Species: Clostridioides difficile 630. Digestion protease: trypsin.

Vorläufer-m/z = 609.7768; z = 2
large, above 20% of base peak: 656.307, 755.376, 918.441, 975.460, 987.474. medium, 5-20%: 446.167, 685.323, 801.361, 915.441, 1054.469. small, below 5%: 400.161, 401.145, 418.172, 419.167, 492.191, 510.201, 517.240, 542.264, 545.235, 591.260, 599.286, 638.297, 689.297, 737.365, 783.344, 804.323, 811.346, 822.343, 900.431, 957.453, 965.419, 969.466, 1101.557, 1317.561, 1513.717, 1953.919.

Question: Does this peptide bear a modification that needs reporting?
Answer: No reportable modification.

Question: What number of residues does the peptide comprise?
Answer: It has 11 residues.

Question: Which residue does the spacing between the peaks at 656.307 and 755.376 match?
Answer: Spacing 99.069 -> valine (V), residue mass 99.068.

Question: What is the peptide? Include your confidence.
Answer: {"ENGYVGGYMTK": 0.99}

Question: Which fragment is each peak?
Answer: 446.167 is b4-H2O, 542.264 is y4, 545.235 is b5-H2O, 599.286 is y5, 638.297 is y6-H2O, 656.307 is y6, 737.365 is y7-H2O, 755.376 is y7, 822.343 is b8-H2O, 900.431 is y8-H2O, 918.441 is y8, 957.453 is y9-H2O, 975.460 is y9

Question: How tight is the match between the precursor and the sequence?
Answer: theoretical_mz=609.7766; error=+0.3 ppm.

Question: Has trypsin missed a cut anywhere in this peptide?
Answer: No.

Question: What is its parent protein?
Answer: Small, acid-soluble spore protein alpha (sspA, Q183C2), residues 47 to 57; the same sequence is also encoded elsewhere (other genes: 1).